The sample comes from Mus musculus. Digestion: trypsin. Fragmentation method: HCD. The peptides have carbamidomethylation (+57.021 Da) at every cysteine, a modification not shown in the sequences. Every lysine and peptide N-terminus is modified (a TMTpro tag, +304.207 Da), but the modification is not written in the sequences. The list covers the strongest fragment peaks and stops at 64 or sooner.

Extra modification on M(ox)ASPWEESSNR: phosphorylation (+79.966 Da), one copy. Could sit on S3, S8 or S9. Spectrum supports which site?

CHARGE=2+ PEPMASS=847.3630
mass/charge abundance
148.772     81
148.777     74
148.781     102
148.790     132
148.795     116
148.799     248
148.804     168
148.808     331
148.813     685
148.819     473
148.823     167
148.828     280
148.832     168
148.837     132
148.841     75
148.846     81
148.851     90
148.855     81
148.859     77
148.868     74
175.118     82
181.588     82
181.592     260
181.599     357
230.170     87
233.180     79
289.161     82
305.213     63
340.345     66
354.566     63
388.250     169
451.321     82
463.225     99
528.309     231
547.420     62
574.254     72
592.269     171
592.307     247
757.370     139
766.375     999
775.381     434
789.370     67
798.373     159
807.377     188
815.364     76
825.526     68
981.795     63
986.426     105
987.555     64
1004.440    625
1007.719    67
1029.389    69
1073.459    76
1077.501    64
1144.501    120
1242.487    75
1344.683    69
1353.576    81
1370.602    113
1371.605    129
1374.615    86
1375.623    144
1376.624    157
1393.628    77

The modification must be on S3, not on S8, to fit y4 at 463.225, y5 at 592.269 and y8 at 1004.440. The ion evidence from y4 at 463.225, y5 at 592.269 and y8 at 1004.440 matches a modified S3 and not a modification on S9. The modified site is S3, giving M(ox)AS(ph)PWEESSNR.

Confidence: confident
Explained peaks: 175.118: y1, 289.161: y2, 305.213: cleaved tag, 463.225: y4, 574.254: y5-H2O, 592.269: y5, 592.307: b3-H3PO4, 798.373: prec-H3PO4(2+), 815.364: prec-CH4SO(2+), 986.426: y8-H2O, 1004.440: y8, 1073.459: y9-H3PO4, 1144.501: y10-H3PO4